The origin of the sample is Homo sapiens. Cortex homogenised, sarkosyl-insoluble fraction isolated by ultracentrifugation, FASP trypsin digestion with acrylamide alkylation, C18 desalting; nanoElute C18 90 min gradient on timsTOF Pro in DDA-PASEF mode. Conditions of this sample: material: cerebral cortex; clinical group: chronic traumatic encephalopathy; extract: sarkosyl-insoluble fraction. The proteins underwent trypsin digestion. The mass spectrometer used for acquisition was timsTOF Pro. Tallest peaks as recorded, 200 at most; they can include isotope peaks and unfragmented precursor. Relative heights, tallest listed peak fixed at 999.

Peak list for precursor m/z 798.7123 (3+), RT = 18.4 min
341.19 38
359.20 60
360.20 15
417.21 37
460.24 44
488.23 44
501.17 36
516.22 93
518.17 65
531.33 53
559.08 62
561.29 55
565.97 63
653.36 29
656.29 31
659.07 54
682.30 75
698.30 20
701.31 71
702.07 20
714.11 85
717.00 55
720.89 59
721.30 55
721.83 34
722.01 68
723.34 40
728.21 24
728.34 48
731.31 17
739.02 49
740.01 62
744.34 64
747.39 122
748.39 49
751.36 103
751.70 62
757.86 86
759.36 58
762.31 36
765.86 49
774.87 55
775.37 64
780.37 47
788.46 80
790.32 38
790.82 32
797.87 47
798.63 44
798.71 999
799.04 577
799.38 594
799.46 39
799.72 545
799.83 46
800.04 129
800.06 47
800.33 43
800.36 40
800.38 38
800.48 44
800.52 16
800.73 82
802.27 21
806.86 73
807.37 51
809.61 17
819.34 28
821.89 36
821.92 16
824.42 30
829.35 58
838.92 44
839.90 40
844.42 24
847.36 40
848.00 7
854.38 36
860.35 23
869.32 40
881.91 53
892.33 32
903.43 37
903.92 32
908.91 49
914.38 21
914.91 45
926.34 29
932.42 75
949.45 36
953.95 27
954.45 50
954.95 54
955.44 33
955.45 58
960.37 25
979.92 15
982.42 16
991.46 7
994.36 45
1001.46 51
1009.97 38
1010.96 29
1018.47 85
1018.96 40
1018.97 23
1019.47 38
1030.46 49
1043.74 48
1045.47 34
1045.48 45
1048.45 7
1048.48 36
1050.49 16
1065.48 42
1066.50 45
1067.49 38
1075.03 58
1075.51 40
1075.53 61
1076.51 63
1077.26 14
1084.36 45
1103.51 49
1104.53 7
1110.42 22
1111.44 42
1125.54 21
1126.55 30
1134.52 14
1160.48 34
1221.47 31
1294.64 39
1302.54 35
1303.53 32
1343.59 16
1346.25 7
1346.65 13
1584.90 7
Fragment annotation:
359.20 → b(4)
360.20 → b(4) iso1
460.24 → a(5)
488.23 → b(5)
516.22 → y(10)-NH3++
747.39 → y(7)
748.39 → y(7) iso1
757.86 → b(14)-H2O++
765.86 → y(14)-H2O++
774.87 → y(14)++
775.37 → y(14)++ iso1
798.71 → p+++
799.04 → p+++ iso1
799.38 → p+++ iso2
799.72 → p+++ iso3
829.35 → b(8)-NH3
838.92 → y(15)++
903.43 → y(16)++
932.42 → b(17)++
953.95 → y(17)++
954.45 → y(17)++ iso1
954.95 → y(17)++ iso2
955.45 → y(17)++ iso3
991.46 → y(9)
1009.97 → y(18)-NH3++
1018.47 → y(18)++
1018.97 → y(18)++ iso1
1019.47 → y(18)++ iso2
1030.46 → b(19)++
1048.48 → y(10)
1066.50 → y(19)-NH3++
1075.03 → y(19)++
1075.53 → a(10)
1103.51 → b(10)
1125.54 → y(20)++
1346.65 → b(12)
ID: GSTIETEQKEDKGEDSEPVTSK, firm
Chemical formula: C97H160N26O44 | Monoisotopic mass: 2393.1082 Da | Precursor mass error: +2.9 ppm | Backbone bonds with an ion: 13 of 21 | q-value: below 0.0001 | From protein: Protein enabled homolog (ENAH, Q8N8S7) | Organism: Homo sapiens | Order not shown by the fragments: G1-S2, K9-E10, D11-K12, E14-D15, S16-E17, P18-V19, T20-K22